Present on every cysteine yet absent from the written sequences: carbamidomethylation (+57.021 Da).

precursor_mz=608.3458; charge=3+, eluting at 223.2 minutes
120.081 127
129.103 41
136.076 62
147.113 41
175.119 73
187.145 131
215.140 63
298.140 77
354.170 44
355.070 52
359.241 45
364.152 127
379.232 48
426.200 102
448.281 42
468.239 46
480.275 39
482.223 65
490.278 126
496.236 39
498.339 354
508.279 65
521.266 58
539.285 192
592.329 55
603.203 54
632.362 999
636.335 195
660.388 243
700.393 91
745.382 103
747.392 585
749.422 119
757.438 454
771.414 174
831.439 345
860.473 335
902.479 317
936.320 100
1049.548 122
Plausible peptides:
1. TLPLPAEQLIDPSSLTK (confidence 0.90)
Chemical formula: C82H139N19O27
Precursor error: +3.7 ppm
Matched intensity: 46%
Bond coverage: 6 of 16
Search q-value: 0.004
Precursor neutral mass: 1822.016 Da
Order taken from the database: T1-L2, P3-L9, P12-S13, S14-T16
Peak annotations:
129.103  y1-H2O
147.113  y1
187.145  a2
215.140  b2
298.140  PAE internal
379.232  PLPA internal
426.200  PAEQ internal
448.281  y4
508.279  PLPAE internal
539.285  PAEQL internal
632.362  y6
636.335  PLPAEQ internal
747.392  y7
860.473  y8

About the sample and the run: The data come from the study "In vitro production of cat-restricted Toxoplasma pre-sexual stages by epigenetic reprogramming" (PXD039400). The study covers Homo sapiens and Toxoplasma gondii RH. Recorded for this sample: strain: RH AP2XII-1 mAID / AP2XI-2 mAID; material: infected human foreskin fibroblast cells; genotype: AP2XII-1 and AP2XI-2 conditional double knockdown (auxin-inducible degron); treatment: indole-3-acetic acid (AP2 depletion); time: 48 h; medium: DMEM with 10% fetal bovine serum. The digesting enzyme was trypsin. Mass spectrometer used: Q Exactive HF.